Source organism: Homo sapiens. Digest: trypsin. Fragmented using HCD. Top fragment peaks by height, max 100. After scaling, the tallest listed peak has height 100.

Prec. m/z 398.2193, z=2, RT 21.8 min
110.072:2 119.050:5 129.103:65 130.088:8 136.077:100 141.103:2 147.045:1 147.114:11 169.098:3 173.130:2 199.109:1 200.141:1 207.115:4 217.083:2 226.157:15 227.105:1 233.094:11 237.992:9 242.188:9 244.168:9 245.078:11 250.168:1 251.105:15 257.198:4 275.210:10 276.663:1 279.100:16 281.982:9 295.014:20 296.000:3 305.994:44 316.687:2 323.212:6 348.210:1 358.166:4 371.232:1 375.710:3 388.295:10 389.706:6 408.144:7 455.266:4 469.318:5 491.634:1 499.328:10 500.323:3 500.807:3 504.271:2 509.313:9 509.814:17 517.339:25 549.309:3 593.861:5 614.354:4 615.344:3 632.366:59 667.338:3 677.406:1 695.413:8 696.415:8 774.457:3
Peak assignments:
  147.114 y1
  275.210 y2
  388.295 y3
  517.339 y4
  632.366 y5
  316.687 y5 2+
  279.100 b2
  408.144 b3
  129.103 y1-H2O
  130.088 y1-NH3
  257.198 y2-H2O
  499.328 y4-H2O
  250.168 y4-H2O 2+
  614.354 y5-H2O
  615.344 y5-NH3
  251.105 a2
  389.706 p-NH3 2+
  217.083 int(DE-CO)
  242.188 int(LK)
  245.078 int(DE)
  358.166 int(DEL)
  371.232 int(ELK)
  136.077 imm. Y
Putative IDs: {"YDELKK": "50%", "YDEIKK": "50%"}
Measured neutral mass: 794.424 Da